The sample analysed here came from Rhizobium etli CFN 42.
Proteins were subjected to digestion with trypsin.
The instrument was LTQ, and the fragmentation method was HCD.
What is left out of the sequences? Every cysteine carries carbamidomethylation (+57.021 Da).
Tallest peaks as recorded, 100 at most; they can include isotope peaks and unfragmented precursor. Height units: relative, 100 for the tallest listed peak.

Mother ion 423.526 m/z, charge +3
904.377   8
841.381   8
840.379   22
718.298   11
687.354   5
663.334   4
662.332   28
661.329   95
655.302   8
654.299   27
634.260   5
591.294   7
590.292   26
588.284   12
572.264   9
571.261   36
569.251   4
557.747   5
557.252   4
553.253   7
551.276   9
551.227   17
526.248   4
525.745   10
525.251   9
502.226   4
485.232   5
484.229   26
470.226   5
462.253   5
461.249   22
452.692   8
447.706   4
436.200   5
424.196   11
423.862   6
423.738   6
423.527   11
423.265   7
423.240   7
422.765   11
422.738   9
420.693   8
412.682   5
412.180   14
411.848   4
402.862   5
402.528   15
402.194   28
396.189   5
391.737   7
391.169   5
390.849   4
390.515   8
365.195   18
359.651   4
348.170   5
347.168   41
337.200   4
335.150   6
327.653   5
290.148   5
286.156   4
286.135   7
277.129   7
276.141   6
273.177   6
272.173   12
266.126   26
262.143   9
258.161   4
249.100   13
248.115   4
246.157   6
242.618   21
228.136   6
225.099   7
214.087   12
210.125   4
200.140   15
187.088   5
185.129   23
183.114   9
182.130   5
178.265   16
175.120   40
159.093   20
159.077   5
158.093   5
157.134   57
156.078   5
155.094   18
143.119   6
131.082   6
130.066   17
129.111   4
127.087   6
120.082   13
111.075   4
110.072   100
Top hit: HQVWM(ox)SHGDR 0.99
Modifications: oxidation on M5
Chemical formula: C53H77N19O16S
Bonds covered: 8 of 9
Annotation:
ion	m/z
imm(H)	110.072
imm(H) 13C	111.075
y1-NH3	158.093
imm(W)	159.093
y1	175.120
y4^2+	242.618
b2-H2O	248.115
b2-NH3	249.100
b2	266.126
b4^2+	276.141
y5-H2O^2+	277.129
y5^2+	286.135
y2	290.148
y6-CH4SO^2+	327.653
a3	337.200
y3	347.168
y3 13C	348.170
y6^2+	359.651
b3	365.195
p-CH4SO^3+	402.194
p-CH4SO^3+ 13C	402.528
p-CH4SO^3+ 13C2	402.862
y7-CH4SO^2+	420.693
p^3+	423.527
p^3+ 13C	423.862
y7^2+	452.692
y8-CH4SO^2+	470.226
y4	484.229
y4 13C	485.232
y8^2+	502.226
b4	551.276
y5-H2O	553.253
y9-H2O^2+	557.252
y9-NH3^2+	557.747
y5	571.261
y5 13C	572.264
y6-CH4SO	654.299
y6-CH4SO 13C	655.302
y6	718.298
y7-CH4SO	840.379
y7-CH4SO 13C	841.381
y7	904.377